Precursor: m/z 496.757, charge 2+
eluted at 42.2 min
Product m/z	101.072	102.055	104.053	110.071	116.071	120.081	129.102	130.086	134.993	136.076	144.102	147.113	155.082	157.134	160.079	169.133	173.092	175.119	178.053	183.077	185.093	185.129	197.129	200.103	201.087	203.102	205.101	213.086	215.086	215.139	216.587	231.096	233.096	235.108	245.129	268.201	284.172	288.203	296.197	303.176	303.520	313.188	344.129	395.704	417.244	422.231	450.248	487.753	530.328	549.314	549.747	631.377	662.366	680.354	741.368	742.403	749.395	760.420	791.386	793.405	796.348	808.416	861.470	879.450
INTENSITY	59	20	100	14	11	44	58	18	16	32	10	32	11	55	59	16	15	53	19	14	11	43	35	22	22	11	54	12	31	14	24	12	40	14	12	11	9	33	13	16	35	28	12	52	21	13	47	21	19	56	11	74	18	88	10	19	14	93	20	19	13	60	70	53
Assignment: MTETLELR, very strong
Modified residues: none | Share of listed intensity explained: 34% | Neutral mass: 991.499 Da
Ions assigned: immonium E = 102.06 | immonium M = 104.05 | y1 = 175.12 | a2 = 205.10 | b2-H2O = 215.09 | b2 = 233.10 | y2 = 288.20 | b3-H2O = 344.13 | y3 = 417.24 | y7-H2O 2+ = 422.23 | p-H2O 2+ = 487.75 | y4 = 530.33 | y5 = 631.38 | y6-H2O = 742.40 | y6 = 760.42 | y7 = 861.47

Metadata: The material is from Cohnella sp. Sample conditions: strain: 56 VKM B-36720; genome: JAZDQE000000000; material: culture supernatant (secretome); extract: in-gel tryptic digest. Proteins were digested with trypsin. The peptide ions were fragmented by HCD; the mass spectrometer was Q Exactive HF.